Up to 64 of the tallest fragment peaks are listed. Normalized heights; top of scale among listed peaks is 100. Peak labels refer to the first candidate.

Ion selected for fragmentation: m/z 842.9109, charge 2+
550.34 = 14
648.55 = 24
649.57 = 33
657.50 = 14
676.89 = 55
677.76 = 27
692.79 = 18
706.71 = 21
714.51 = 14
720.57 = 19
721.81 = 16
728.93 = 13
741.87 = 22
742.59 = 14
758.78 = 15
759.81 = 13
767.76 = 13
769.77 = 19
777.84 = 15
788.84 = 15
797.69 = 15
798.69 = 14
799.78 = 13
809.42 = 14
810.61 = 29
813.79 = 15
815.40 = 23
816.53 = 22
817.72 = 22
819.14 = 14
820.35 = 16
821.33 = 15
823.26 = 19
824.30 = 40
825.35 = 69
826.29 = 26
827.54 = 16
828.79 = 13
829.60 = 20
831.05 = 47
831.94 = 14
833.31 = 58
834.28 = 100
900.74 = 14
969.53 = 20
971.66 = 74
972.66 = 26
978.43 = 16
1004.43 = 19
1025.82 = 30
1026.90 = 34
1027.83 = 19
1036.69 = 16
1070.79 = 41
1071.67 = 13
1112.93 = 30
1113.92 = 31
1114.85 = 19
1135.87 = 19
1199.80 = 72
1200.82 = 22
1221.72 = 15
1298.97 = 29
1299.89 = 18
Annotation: 550.34 (y4); 649.57 (y5); 720.57 (y6); 971.66 (y8); 1070.79 (y9); 1199.80 (y10); 1298.97 (y11); 706.71 (y12²⁺); 777.84 (y14²⁺); 714.51 (b7); 1036.69 (b10); 1135.87 (b11); 834.28 (precursor-H2O²⁺); 972.66 (y8 isotope); 1071.67 (y9 isotope); 1200.82 (y10 isotope); 1299.89 (y11 isotope)
Peptide candidates:
  MAALVEVHNAVEMDR - high, 99%
Modifications: none | Mass error: -0.0 ppm | Bonds covered: 9 of 14

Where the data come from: Species sampled: Selaginella moellendorffii. Sample conditions: run type: fraction series; material: green tissue; extract: native protein extract, size exclusion chromatography; fraction: SEC fraction 26. Protease used: trypsin. The spectra were recorded on Orbitrap Fusion Lumos. MS2 resolution: low (0.5 m/z tolerance).